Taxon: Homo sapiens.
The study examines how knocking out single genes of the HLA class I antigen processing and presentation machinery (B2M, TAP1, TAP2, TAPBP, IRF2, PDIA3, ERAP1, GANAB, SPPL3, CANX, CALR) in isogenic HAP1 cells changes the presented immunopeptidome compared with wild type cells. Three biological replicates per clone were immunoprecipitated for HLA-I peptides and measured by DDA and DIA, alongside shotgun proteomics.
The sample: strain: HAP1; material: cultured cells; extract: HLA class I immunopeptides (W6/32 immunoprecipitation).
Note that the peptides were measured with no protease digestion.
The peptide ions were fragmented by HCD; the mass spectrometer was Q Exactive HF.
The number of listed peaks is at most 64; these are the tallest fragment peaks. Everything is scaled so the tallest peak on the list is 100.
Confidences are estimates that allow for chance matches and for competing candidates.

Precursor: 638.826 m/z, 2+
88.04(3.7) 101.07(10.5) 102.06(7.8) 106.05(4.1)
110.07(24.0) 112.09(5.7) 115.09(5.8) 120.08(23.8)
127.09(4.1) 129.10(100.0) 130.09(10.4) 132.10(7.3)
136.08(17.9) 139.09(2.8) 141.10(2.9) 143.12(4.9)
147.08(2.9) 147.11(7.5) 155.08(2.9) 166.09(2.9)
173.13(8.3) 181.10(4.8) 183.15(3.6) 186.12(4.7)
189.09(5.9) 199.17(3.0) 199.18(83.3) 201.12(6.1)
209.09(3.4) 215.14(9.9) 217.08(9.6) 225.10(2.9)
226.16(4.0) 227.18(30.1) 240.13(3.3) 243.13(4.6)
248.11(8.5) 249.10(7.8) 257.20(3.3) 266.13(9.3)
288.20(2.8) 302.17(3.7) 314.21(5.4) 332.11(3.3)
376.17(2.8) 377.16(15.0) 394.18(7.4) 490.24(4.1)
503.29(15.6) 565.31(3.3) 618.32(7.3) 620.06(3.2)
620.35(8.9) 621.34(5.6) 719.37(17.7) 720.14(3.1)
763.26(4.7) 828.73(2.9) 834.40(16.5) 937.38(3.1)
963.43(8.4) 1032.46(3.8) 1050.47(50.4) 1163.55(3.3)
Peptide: LLSEDTDSQRL
Chance of being right: 0.99
Modifications: none
Molecular formula: C52H89N15O22
Explained intensity: 42%
Bonds covered: 9 of 10
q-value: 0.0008
Protein's organism: Homo sapiens
Observed mass: 1275.637 Da
Order not fixed by the main ion series: S8-Q9
Fragment ions:
y1 132.10
y2 288.20
y4 503.29
y5 618.32
y6 719.37
y7 834.40
y8 963.43
y9 1050.47
y10 1163.55
b2 227.18
b3 314.21
y9-H2O 1032.46
a2 199.18
int. SED 332.11
Imm-D 88.04
Imm-Q 101.07
Imm-E 102.06
Imm-R-NH3 112.09